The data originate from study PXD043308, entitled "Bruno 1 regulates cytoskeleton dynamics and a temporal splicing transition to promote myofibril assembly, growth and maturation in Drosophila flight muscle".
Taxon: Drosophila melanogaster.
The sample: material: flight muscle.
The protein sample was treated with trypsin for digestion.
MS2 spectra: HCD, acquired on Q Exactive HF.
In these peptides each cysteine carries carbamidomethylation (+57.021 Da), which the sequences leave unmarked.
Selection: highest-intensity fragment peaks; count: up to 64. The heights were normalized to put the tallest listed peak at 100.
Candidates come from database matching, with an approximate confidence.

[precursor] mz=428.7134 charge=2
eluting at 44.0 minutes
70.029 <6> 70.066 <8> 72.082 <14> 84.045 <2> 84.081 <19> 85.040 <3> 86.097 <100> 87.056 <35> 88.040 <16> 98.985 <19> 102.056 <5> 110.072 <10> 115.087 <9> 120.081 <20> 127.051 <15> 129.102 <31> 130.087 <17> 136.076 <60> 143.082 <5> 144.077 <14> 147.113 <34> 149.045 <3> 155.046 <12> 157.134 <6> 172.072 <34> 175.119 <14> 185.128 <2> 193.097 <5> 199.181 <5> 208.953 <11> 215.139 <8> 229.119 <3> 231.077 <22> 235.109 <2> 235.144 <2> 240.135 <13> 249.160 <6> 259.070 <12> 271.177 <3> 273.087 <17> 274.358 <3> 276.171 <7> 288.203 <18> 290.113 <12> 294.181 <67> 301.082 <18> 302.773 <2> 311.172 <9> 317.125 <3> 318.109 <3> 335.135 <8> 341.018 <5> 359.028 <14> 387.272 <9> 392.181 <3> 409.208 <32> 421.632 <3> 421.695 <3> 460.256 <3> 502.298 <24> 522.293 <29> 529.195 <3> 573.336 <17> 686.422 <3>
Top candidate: NGYIDFK
Assignment confidence: very high
Lower-ranked matches: n/a
Molecular formula: C40H57N9O12; Calculated monoisotopic mass: 855.4127 Da; Bonds covered: 5 of 6; Source protein: Uncharacterized protein, isoform A (Dmel\CG7646, Q9VW66); Protein's organism: Drosophila melanogaster
Interpreted peaks:
immonium L/I	86.10
y2+	294.18
immonium Y	136.08
a1+	87.06
y1+	147.11
b2+	172.07
y3+	409.21
y1-H2O+	129.10
y4+	522.29
immonium F	120.08
immonium K-NH3	84.08
y1-NH3+	130.09
immonium D	88.04
a2+	144.08
b2-NH3+	155.05
b3+	335.14
y2-H2O+	276.17
ID internal	229.12
y3-NH3+	392.18
b3-NH3+	318.11
b3-H2O+	317.13